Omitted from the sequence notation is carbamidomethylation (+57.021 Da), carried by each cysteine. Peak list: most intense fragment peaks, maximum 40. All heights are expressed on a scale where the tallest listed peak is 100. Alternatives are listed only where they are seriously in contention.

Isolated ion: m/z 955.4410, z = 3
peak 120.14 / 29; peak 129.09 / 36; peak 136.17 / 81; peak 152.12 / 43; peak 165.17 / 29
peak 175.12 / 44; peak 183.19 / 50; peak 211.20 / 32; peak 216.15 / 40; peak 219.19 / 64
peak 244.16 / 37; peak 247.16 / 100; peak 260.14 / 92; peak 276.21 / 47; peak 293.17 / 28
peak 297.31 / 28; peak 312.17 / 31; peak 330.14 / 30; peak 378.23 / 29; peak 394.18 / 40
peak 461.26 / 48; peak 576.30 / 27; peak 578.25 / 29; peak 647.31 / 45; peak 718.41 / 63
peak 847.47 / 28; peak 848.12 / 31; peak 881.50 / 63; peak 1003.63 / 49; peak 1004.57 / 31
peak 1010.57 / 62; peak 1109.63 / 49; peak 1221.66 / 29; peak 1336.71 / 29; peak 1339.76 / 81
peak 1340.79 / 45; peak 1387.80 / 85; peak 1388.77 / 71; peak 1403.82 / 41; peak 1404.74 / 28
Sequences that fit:
  VCYETGKPAQTEYEVVEYAADNTAR 90%
Chemical formula: C123H186N32O45S; Error: +1.4 ppm; Matched intensity: 37%; Backbone bonds with an ion: 9 of 24; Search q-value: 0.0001; Precursor neutral mass: 2863.301 Da
Peak annotations: {"175.12": "y(1)", "461.26": "y(4)", "576.30": "y(5)", "647.31": "y(6)", "718.41": "y(7)", "881.50": "y(8)", "1010.57": "y(9)", "1221.66": "y(22)^2", "260.14": "b(2)", "330.14": "y(3)-NH3", "165.17": "y(3)-H2O^2", "1336.71": "b(24)-H2O^2", "1109.63": "y(10) or b(19)^2", "136.17": "immonium Y"}

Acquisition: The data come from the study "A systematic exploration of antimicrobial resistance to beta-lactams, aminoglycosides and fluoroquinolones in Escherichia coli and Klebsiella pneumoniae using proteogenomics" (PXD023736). Sample from Escherichia coli. Cleaved with trypsin. The measurements used Orbitrap Fusion Lumos as the mass spectrometer and HCD for fragmentation. Fragment masses are of low resolution, good to about 0.5 m/z.